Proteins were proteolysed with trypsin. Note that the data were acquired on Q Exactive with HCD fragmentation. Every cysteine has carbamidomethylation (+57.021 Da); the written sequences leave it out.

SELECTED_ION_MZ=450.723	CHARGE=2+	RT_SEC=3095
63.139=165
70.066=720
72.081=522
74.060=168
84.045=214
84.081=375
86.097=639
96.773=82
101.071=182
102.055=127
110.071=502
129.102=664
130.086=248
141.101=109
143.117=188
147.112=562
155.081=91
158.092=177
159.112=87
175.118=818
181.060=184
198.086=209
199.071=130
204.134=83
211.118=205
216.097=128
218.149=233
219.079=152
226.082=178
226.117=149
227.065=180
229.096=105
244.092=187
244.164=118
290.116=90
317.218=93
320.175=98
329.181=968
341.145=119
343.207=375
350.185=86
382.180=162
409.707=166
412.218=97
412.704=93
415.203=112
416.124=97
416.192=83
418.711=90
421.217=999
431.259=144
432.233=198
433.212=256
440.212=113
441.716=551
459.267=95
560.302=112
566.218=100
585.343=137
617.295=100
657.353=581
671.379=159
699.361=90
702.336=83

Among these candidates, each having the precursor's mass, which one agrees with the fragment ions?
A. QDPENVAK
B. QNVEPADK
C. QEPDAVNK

The answer is QDPENVAK, option A.

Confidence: 99%
Peak identities: imm P at 70.066, imm V at 72.081, imm E-H2O at 84.045, imm K-NH3 at 84.081, a1 at 101.071, imm E at 102.055, y1-H2O at 129.102, y1-NH3 at 130.086, y1 at 147.112, a2 at 216.097, y2 at 218.149, b2-H2O at 226.082, b2-NH3 at 227.065, b2 at 244.092, y3 at 317.218, y6-H2O^2 at 320.175, y6^2 at 329.181, b3 at 341.145, y4 at 431.259, int(PENV) at 440.212, prec-H2O^2 at 441.716, y5 at 560.302, b5-H2O at 566.218, y6 at 657.353